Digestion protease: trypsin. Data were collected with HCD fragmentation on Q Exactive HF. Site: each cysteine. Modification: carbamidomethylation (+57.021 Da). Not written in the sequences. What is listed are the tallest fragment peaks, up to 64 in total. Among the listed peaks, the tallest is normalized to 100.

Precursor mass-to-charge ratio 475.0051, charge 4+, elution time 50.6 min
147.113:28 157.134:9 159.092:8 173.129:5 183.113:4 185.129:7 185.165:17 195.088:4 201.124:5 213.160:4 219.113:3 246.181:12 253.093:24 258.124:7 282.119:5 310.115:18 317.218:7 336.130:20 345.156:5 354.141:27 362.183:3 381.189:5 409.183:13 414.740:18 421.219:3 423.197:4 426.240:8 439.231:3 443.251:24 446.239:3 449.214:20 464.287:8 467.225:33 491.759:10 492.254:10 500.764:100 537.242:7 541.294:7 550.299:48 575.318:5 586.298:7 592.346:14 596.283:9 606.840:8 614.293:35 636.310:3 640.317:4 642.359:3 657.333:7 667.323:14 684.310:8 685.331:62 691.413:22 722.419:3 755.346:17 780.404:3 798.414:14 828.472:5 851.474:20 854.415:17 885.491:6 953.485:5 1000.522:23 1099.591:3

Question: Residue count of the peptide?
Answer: 17 residues.

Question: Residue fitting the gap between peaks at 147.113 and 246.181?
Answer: Measured gap 99.068 versus residue mass 99.068: a match to valine (V).

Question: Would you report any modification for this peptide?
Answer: Nope.

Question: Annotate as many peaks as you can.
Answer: {"y1": 147.11, "internal AL-CO": 157.13, "internal AL": 185.13, "internal LV-CO": 185.17, "internal GH": 195.09, "internal LV": 213.16, "internal FA": 219.11, "y2": 246.18, "b2": 253.09, "internal DGH": 310.12, "y3": 317.22, "b3-H2O": 336.13, "b3": 354.14, "internal VDGH": 409.18, "y7(2+)": 414.74, "a4": 439.23, "y8(2+)": 443.25, "internal VQFA": 446.24, "b4-H2O": 449.21, "y4": 464.29, "b4": 467.23, "y9-H2O(2+)": 491.76, "y9-NH3(2+)": 492.25, "y9(2+)": 500.76, "y10-H2O(2+)": 541.29, "y10(2+)": 550.30, "y5-NH3": 575.32, "a5": 586.30, "y5": 592.35, "b5-H2O": 596.28, "y11(2+)": 606.84, "b5": 614.29, "y12(2+)": 642.36, "a6": 657.33, "b6-H2O": 667.32, "b6": 685.33, "y6": 691.41, "b7-H2O": 780.40, "b7": 798.41, "y7": 828.47, "y8": 885.49, "y9": 1000.52, "y10": 1099.59}

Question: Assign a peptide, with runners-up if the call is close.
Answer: DHTLFALVDGHVQFAVK - very high, 99%